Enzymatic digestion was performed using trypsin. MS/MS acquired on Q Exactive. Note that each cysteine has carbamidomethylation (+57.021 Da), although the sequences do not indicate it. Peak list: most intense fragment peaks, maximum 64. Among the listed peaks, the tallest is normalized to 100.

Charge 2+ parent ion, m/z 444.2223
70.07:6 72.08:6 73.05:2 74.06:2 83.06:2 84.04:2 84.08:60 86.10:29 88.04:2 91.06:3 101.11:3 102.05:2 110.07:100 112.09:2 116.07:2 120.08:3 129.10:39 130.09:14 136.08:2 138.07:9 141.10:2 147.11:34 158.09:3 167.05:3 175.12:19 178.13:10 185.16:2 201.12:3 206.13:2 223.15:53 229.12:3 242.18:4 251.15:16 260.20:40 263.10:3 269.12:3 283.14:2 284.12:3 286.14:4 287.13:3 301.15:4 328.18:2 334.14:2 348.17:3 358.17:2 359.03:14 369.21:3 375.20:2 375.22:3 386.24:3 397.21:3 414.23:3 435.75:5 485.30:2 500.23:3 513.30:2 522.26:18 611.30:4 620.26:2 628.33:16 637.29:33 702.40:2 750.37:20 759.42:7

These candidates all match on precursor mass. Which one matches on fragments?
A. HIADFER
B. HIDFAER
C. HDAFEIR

Answer: B
Per candidate, the matched b and y ions number 4 for A, 6 for B and 2 for C.

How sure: confident
Peaks accounted for: immonium E-H2O = 84.04, immonium L/I = 86.10, immonium D = 88.04, immonium E = 102.05, immonium H = 110.07, immonium R-NH3 = 112.09, immonium F = 120.08, y1-NH3 = 158.09, y1 = 175.12, int. ID-CO = 201.12, a2 = 223.15, int. ID = 229.12, b2 = 251.15, int. DF = 263.10, y2-NH3 = 287.13, int. DFA = 334.14, b3-H2O = 348.17, y3-NH3 = 358.17, y3 = 375.20, y4 = 522.26, y5-NH3 = 620.26, y5 = 637.29, y6 = 750.37
Further peaks fit a co-eluting peptide: KGDIVDIK [z=2] - y1 = 147.11, y2 = 260.20, b3 = 301.15, y3 = 375.22, b4 = 414.23, b5 = 513.30, b6 = 628.33, y6 = 702.40, y7 = 759.42